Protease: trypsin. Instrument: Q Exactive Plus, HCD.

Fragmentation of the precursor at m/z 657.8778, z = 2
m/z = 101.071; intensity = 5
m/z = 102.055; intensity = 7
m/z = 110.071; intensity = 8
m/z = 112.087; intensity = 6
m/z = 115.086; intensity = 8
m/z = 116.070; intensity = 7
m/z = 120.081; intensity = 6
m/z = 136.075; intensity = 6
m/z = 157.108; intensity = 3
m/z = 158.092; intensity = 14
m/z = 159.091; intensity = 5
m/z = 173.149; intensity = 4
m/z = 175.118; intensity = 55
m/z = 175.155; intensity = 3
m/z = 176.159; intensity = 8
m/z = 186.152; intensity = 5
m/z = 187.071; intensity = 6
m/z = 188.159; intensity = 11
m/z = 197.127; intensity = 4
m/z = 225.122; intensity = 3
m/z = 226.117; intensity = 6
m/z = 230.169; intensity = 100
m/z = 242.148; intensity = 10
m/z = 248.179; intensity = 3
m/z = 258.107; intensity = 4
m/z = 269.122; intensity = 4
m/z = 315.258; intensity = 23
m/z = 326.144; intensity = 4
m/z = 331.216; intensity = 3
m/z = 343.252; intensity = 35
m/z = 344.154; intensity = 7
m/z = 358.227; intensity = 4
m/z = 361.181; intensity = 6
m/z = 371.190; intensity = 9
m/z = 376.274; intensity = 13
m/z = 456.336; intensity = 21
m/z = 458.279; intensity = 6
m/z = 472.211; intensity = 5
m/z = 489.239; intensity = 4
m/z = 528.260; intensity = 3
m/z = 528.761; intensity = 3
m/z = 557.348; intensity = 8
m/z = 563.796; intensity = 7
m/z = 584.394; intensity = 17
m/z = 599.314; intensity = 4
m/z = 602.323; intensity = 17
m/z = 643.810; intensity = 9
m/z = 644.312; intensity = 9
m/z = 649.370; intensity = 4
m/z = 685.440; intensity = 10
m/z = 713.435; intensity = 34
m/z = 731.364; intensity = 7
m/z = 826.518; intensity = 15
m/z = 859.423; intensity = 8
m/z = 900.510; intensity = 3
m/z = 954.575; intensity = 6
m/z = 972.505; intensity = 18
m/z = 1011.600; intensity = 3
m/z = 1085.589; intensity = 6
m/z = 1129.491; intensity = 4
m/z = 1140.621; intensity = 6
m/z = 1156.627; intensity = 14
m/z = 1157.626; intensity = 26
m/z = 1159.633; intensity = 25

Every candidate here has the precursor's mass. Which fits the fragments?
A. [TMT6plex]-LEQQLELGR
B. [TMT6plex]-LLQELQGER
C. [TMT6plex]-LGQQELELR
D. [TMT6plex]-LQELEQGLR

B, namely [TMT6plex]-LLQELQGER. Count the b and y ions that match: 3 for A, 14 for B, 3 for C and 5 for D.

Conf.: high
Fragment matches: y1 (175.118), y3 (361.181), y4 (489.239), y5 (602.323), y6 (731.364), y7 (859.423), y8 (972.505), b1 (343.252), b2 (456.336), b3 (584.394), b4 (713.435), b5 (826.518), b6 (954.575), b7 (1011.600), y1-H2O (157.108), y1-NH3 (158.092), y3-NH3 (344.154), y4-NH3 (472.211), a1 (315.258), a4 (685.440), p-NH3²⁺ (649.370), internal-GE (187.071), internal-LQ (242.148), internal-QE (258.107), internal-LQE (371.190), imm Q (101.071), imm E (102.055), imm R-NH3 (112.087), tag ion (230.169)